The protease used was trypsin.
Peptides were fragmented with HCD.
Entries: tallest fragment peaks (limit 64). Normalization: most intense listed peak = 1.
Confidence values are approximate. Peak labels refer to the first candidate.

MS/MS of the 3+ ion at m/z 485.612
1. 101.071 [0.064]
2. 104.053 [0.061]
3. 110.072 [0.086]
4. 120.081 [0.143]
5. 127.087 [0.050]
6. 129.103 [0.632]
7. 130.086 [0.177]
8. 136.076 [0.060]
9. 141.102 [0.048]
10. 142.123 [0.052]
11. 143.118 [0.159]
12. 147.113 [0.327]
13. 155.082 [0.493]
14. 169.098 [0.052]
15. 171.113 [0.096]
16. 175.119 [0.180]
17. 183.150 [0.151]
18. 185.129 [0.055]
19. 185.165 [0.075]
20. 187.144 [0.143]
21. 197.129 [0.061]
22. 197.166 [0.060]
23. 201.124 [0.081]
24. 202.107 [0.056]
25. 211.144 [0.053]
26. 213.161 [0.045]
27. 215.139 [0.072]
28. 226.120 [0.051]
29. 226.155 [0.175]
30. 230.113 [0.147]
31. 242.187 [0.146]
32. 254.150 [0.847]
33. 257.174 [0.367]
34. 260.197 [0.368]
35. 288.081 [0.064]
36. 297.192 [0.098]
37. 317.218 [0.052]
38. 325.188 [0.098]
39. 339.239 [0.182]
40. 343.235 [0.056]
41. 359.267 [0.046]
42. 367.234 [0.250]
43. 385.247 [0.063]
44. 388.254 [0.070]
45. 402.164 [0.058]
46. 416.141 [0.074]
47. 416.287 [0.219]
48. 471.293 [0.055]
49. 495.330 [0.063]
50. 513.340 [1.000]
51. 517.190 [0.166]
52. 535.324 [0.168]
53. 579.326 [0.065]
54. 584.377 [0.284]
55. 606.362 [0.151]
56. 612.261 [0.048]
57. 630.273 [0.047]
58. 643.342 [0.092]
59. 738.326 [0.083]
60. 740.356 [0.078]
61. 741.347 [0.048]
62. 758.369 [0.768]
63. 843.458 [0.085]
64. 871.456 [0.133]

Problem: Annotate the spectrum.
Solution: {"101.07": "immonium Q", "127.09": "int. PG-CO", "129.10": "y1-H2O", "130.09": "y1-NH3", "141.10": "int. AP-CO", "147.11": "y1", "155.08": "int. PG", "169.10": "int. AP", "185.13": "int. LA", "185.17": "int. VL-CO", "187.14": "int. IT-CO", "197.13": "int. IT-H2O", "213.16": "int. VL", "215.14": "int. IT", "226.12": "int. APG", "230.11": "int. TQ", "242.19": "b2", "254.15": "int. PGV", "257.17": "y5^2", "260.20": "y2", "288.08": "int. GDD", "325.19": "int. APGV", "343.24": "b3", "359.27": "y3", "367.23": "int. PGVL", "402.16": "int. TQGD", "416.14": "int. QGDD", "416.29": "y4", "471.29": "b4", "513.34": "y5", "584.38": "y6", "643.34": "b6", "740.36": "b7-H2O", "741.35": "b7-NH3", "758.37": "b7", "843.46": "a8", "871.46": "b8"}

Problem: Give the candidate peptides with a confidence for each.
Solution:
* KITQGDDLAPGVLK (99%)

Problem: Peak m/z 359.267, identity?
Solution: The peak at m/z 359.267 comes from y3, that is, the last 3 residues (VLK), charge 1+.

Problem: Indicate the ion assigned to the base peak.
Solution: m/z: 513.340 | Ion: y5 | Description: the last 5 residues (PGVLK), charge 1+